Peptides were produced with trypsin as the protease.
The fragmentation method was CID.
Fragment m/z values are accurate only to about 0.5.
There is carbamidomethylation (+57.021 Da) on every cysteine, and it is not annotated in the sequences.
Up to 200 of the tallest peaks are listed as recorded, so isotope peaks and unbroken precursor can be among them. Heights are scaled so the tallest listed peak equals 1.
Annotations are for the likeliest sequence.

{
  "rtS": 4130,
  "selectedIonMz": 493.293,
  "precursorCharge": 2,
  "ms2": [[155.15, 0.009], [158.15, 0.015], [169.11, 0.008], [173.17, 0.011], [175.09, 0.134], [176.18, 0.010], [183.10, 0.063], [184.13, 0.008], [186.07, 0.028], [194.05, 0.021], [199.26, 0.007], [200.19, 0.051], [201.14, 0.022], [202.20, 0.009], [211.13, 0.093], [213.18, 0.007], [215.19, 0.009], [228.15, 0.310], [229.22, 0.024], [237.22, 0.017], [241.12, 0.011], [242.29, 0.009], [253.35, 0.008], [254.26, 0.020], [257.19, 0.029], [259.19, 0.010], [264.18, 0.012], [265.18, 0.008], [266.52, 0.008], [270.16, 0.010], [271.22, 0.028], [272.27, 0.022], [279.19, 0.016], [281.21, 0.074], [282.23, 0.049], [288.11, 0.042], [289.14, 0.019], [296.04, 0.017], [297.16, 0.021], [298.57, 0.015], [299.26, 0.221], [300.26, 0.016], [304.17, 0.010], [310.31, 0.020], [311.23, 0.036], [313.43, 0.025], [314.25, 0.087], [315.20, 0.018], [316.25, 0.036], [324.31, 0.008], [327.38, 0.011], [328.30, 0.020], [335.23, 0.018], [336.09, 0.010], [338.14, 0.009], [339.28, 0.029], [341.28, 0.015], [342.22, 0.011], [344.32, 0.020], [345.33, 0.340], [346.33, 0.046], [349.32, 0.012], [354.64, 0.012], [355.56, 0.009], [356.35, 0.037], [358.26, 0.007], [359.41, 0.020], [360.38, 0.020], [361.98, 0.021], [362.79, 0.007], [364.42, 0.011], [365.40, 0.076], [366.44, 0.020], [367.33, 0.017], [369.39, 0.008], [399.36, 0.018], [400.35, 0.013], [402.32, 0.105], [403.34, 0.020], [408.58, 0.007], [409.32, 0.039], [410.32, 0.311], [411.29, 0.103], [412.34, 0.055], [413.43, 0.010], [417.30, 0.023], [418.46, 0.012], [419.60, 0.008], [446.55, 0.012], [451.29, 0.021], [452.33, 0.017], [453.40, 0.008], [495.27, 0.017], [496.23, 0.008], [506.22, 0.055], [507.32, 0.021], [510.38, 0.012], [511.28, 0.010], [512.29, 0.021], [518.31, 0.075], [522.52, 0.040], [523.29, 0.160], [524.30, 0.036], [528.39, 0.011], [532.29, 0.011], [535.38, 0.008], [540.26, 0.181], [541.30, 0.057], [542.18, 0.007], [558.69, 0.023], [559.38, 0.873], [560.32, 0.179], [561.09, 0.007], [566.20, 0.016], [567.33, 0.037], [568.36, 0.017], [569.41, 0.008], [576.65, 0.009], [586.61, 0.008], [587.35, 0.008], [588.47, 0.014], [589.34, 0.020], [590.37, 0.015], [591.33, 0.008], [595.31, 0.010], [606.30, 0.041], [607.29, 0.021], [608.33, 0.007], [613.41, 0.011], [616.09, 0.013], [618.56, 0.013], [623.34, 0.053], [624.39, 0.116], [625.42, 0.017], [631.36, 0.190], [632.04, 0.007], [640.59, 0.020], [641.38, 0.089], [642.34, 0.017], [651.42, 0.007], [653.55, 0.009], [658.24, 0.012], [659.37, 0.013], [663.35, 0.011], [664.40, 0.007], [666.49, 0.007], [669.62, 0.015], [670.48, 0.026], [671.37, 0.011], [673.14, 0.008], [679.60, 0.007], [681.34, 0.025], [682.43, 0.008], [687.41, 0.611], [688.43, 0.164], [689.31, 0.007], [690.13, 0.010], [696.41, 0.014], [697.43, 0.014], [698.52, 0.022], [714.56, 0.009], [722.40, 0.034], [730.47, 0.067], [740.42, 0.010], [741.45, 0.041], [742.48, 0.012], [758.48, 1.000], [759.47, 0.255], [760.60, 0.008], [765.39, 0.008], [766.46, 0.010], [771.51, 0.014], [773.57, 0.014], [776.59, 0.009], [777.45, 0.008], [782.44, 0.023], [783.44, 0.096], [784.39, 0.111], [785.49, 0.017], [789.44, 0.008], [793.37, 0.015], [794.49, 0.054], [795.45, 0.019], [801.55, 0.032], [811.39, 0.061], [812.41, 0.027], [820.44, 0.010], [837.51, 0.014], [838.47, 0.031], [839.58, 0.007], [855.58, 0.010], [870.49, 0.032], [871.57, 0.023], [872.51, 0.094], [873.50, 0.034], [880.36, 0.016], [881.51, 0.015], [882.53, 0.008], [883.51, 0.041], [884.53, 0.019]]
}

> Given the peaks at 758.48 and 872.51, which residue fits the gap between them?
They sit 114.03 apart, and that matches asparagine (N) (residue mass 114.04).

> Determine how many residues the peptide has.
A total of 9 residues.

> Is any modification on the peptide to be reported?
No, there is none to report.

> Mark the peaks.
175.09 y1 +R, 345.33 y3 +GI, 559.38 y5 +IT, 687.41 y6 +Q, 758.48 y7 +A, 872.51 y8 +N, 228.15 b2 +LN, 299.26 b3 +A, 540.26 b5 +QI, 641.38 b6 +T, 811.39 b8 +GI, 741.45 y7-NH3, 211.13 b2-NH3, 281.21 b3-H2O, 409.32 b4-H2O, 523.29 b5-NH3, 623.34 b6-H2O, 624.39 b6-NH3, 681.34 b7-NH3, 794.49 b8-NH3, 200.19 a2, 524.30 b5-NH3 13C, 560.32 y5 13C, 625.42 b6-NH3 13C, 642.34 b6 13C, 682.43 b7-NH3 13C, 688.43 y6 13C, 742.48 y7-NH3 13C, 759.47 y7 13C, 795.45 b8-NH3 13C, 812.41 b8 13C, 873.50 y8 13C

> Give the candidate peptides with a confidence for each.
  LNAQITGIR: 0.99